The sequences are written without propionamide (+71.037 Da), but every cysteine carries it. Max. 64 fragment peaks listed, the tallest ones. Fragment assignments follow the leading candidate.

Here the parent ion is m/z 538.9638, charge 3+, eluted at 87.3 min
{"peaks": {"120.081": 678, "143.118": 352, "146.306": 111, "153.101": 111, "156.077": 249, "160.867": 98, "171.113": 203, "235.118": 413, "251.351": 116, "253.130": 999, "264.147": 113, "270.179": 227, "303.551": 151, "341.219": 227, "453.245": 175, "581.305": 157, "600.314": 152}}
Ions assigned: 156.077 is y(1)+, 253.130 is y(2)+, 453.245 is y(4)+, 600.314 is y(5)+, 171.113 is b(2)+, 270.179 is b(3)+, 341.219 is b(4)+, 235.118 is y(2)-H2O+, 153.101 is b(2)-H2O+, 143.118 is a(2)+, 120.081 is imm F
Proposed peptides:
1. GLVAIPMSVFFSLPH | 99%
Mods: none
Molecular formula: C78H119N17O18S
Precursor mass error: +3.5 ppm
Backbone bonds with an ion: 7 of 14
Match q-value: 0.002
Termini: one end was not made by the enzyme
Residues the ladder does not order: G1-L2, I5-F10, S12-L13

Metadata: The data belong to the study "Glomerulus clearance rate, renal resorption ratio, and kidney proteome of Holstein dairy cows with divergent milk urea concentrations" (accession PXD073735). Sample: Bos taurus. Protease used: trypsin. The instrument used was Q Exactive HF.